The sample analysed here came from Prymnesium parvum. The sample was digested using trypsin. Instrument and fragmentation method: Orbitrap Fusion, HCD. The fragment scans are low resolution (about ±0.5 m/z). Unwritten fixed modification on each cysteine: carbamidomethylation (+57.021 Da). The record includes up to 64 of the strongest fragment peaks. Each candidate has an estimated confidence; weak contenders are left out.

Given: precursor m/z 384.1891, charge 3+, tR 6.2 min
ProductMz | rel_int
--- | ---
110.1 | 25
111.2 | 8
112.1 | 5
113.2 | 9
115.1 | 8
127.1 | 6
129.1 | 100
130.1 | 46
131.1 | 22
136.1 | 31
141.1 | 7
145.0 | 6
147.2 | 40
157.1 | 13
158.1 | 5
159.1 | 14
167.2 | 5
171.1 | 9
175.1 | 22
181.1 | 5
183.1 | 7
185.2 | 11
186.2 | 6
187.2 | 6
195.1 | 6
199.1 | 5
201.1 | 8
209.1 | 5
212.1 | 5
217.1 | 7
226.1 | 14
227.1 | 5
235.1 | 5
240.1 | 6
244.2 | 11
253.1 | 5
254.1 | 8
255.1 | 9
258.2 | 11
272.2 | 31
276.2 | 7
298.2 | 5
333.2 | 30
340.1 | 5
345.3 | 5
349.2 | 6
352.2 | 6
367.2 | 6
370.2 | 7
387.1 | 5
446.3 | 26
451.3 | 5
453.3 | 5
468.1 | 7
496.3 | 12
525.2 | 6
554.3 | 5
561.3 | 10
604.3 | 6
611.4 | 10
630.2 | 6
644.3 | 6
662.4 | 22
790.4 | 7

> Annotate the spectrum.
147.2 is y_1+ +K, 276.2 is y_2+ +E, 333.2 is y_3+ +G, 446.3 is y_4+ +I, 561.3 is y_5+ +D, 662.4 is y_6+ +T, 790.4 is y_7+ +K, 453.3 is y_8++ +D, 525.2 is y_10++ +GS, 159.1 is b_2+ +TG, 129.1 is y_1-H2O+, 258.2 is y_2-H2O+, 272.2 is y_5-H2O++

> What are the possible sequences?
* TGSDKTDIGEK	confident, 99%

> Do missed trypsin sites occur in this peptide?
The chain stayed uncut after K5, which makes 1.

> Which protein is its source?
14-3-3 domain-containing protein (AB1Y20_000121, A0AB34K6X7), residues 140 to 150.

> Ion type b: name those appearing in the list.
b2.

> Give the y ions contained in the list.
y1, y2, y3, y4, y5, y6, y7, y8 and y10.